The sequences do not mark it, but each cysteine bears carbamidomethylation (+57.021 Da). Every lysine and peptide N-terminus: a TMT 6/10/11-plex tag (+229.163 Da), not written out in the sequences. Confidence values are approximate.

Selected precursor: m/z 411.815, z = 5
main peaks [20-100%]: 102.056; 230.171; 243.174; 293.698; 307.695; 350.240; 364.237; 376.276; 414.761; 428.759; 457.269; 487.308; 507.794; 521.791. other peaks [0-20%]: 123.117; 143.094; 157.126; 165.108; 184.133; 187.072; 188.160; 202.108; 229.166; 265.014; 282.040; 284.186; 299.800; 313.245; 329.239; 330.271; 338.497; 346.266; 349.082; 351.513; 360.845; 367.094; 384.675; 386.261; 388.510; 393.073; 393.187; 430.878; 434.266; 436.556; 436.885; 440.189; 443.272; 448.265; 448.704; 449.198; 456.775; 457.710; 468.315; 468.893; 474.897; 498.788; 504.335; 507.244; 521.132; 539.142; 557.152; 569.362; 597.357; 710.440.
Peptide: VRELEGEVENEQK + a calcium ion in place of two protons (+37.947 Da) (site open)
Confidence: very likely
Ion assignments: 376.276 is y1, 504.335 is y2, 393.187 is y4(2+), 457.710 is y5(2+), 507.244 is y6(2+), 329.239 is b1, 243.174 is b2(2+), 307.695 is b3(2+), 364.237 is b4(2+), 428.759 is b5(2+), 457.269 is b6(2+), 521.791 is b7(2+), 487.308 is y2-NH3, 384.675 is y4-NH3(2+), 448.704 is y5-H2O(2+), 449.198 is y5-NH3(2+), 468.315 is b2-NH3, 597.357 is b3-NH3, 710.440 is b4-NH3, 448.265 is b6-H2O(2+), 187.072 is EG internal, 282.040 is NE[Cation:Ca] internal, 539.142 is ENE[Cation:Ca]Q internal, 102.056 is imm. E, 230.171 is cleaved tag

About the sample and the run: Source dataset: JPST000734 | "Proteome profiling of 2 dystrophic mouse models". Sample: Mus musculus. Sample details: strain: C57BL/6 background; material: tibialis anterior muscle; health: mixed: healthy and Duchenne muscular dystrophy models; time: 16 weeks of age; multiplexed genotypes: wild type, mdx, mdx52 (3 mice each); fraction: IEF fraction 43. The digestion used trypsin. Measured on Q Exactive (HCD).